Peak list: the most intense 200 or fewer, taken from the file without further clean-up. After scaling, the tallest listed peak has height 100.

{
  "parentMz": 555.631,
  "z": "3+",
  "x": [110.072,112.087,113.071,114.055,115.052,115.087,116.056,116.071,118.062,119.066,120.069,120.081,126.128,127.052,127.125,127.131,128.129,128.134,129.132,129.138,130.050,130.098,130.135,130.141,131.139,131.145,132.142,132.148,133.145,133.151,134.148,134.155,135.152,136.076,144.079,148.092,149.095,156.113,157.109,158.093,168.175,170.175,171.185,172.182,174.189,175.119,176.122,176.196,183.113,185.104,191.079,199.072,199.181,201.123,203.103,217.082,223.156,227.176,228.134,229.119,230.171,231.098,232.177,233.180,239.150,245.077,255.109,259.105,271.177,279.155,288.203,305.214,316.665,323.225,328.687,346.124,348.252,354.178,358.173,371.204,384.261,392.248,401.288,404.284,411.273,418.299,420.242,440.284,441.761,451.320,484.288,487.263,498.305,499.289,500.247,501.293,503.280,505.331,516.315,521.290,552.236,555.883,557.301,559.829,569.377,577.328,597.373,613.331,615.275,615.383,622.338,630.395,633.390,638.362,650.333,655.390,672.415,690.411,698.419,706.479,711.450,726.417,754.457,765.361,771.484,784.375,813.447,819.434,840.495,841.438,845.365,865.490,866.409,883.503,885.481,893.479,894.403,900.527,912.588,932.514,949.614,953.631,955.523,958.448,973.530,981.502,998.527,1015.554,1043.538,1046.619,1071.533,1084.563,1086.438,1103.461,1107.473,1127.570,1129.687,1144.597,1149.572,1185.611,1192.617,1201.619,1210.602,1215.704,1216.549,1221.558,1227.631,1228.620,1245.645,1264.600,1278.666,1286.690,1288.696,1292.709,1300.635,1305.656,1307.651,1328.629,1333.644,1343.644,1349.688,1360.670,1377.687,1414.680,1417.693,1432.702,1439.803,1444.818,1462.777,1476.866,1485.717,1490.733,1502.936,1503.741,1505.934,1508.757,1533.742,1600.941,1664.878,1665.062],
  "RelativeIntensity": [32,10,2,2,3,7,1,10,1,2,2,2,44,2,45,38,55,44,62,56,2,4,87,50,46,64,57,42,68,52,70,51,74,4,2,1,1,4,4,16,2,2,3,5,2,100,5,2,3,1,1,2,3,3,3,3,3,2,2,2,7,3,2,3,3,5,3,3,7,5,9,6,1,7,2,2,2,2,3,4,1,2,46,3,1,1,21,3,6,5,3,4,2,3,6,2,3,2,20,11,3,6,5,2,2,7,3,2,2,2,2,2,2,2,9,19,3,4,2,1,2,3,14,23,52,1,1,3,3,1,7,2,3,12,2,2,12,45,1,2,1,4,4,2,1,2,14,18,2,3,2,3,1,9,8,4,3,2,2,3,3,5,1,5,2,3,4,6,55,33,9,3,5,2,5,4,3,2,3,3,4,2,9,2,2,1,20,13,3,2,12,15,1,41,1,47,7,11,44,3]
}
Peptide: [TMTpro]-DTEDEVRDIIR
Certainty: 0.99
Mods: a TMTpro tag on the N-terminus; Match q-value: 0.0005; Organism: Homo sapiens; Observed mass: 1663.871 Da; Order not fixed by the main ion series: none
Marked peaks: 175.12 is y1 +R, 288.20 is y2 +I, 401.29 is y3 +I, 516.32 is y4 +D, 672.42 is y5 +R, 771.48 is y6 +V, 900.53 is y7 +E, 1015.55 is y8 +D, 1144.60 is y9 +E, 1245.65 is y10 +T, 420.24 is b1 +[TMTpro]-D, 521.29 is b2 +T, 650.33 is b3 +E, 765.36 is b4 +D, 894.40 is b5 +E, 1149.57 is b7 +VR, 1264.60 is b8 +D, 1377.69 is b9 +I, 157.11 is y1-H2O, 158.09 is y1-NH3, 271.18 is y2-NH3, 384.26 is y3-NH3, 498.31 is y4-H2O, 499.29 is y4-NH3, 655.39 is y5-NH3, 754.46 is y6-NH3, 883.50 is y7-NH3, 441.76 is y7-H2O++, 998.53 is y8-NH3, 1127.57 is y9-NH3, 1227.63 is y10-H2O, 1228.62 is y10-NH3, 503.28 is b2-H2O, 392.25 is a1, 622.34 is a3, 866.41 is a5, 1349.69 is a9, 1664.88 is precursor, 199.18 is int. II-CO, 201.12 is int. EV-CO, 203.10 is int. TE-CO, 217.08 is int. ED-CO, 227.18 is int. II, 229.12 is int. EV, 231.10 is int. TE, 245.08 is int. ED, 346.12 is int. TED, 371.20 is int. VRD, 484.29 is int. VRDI, 500.25 is int. DEVR, 112.09 is imm R-NH3, 305.21 is whole tag, 126.13 is reporter, 127.13 is reporter, 127.13 is reporter, 128.13 is reporter, 128.13 is reporter, 129.13 is reporter, 129.14 is reporter, 130.14 is reporter, 130.14 is reporter, 131.14 is reporter, 131.15 is reporter, 132.14 is reporter, 132.15 is reporter, 133.15 is reporter, 133.15 is reporter, 134.15 is reporter, 134.16 is reporter, 135.15 is reporter, 176.12 is y1 isotope

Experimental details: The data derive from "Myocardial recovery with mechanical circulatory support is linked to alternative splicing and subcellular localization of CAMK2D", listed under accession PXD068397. The sample was prepared from Homo sapiens. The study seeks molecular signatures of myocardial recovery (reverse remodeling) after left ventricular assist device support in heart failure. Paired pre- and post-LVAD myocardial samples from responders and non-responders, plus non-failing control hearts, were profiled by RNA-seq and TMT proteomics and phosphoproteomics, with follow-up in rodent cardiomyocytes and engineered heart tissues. Digestion protease: trypsin. Run on Q Exactive HF-X. Multiply charged fragments may be listed at their singly charged m/z, since the data were charge-deconvoluted.